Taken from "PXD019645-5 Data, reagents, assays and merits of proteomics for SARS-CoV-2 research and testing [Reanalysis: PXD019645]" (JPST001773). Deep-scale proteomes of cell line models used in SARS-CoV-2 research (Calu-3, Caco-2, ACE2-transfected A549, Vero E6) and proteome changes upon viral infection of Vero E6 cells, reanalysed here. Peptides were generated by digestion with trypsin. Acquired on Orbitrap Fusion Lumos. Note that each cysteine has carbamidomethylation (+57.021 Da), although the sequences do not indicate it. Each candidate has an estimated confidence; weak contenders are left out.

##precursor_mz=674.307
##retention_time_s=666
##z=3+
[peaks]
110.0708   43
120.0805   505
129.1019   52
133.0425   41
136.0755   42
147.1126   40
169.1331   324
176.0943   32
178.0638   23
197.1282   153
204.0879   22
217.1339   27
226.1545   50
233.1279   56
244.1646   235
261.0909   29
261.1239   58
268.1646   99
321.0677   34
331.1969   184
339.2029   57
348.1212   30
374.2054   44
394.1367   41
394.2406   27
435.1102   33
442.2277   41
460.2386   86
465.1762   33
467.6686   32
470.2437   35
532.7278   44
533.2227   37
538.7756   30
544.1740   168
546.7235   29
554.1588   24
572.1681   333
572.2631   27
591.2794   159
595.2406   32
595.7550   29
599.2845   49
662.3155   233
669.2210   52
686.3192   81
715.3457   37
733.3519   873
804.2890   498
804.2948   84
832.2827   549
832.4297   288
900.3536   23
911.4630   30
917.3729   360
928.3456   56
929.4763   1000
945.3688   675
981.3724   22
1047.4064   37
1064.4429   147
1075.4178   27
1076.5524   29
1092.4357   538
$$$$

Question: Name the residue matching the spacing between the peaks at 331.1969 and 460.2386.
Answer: Spacing 129.0417 -> glutamate (E), residue mass 129.0426.

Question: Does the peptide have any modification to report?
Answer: The answer is no.

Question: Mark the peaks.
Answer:
m/z 147.1126: y1 +K
m/z 244.1646: y2 +P
m/z 331.1969: y3 +S
m/z 460.2386: y4 +E
m/z 591.2794: y5 +M
m/z 662.3155: y6 +A
m/z 733.3519: y7 +A
m/z 929.4763: y9 +PV
m/z 538.7756: y10^2 +F
m/z 321.0677: b2 +CC
m/z 435.1102: b3 +N
m/z 572.1681: b4 +H
m/z 669.2210: b5 +P
m/z 832.2827: b6 +Y
m/z 945.3688: b7 +L
m/z 1092.4357: b8 +F
m/z 546.7235: b8^2
m/z 129.1019: y1-H2O
m/z 226.1545: y2-H2O
m/z 442.2277: y4-H2O
m/z 715.3457: y7-H2O
m/z 911.4630: y9-H2O
m/z 554.1588: b4-H2O
m/z 928.3456: b7-NH3
m/z 1075.4178: b8-NH3
m/z 133.0425: a1
m/z 544.1740: a4
m/z 804.2890: a6
m/z 917.3729: a7
m/z 1064.4429: a8
m/z 169.1331: internal PV-CO
m/z 197.1282: internal PV
m/z 233.1279: internal PY-CO
m/z 261.0909: internal ME
m/z 261.1239: internal PY
m/z 268.1646: internal PVA
m/z 339.2029: internal PVAA
m/z 348.1212: internal MES
m/z 374.2054: internal PYL
m/z 470.2437: internal PVAAM
m/z 599.2845: internal PVAAME
m/z 110.0708: H immonium
m/z 120.0805: F immonium
m/z 136.0755: Y immonium

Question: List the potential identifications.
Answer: CCNHPYLFPVAAMESPK, very high

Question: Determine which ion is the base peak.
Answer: m/z 929.4763 is labelled y9, which refers to the last 9 residues (PVAAMESPK), charge 1+.

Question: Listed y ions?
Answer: y1, y2, y3, y4, y5, y6, y7, y9 and y10.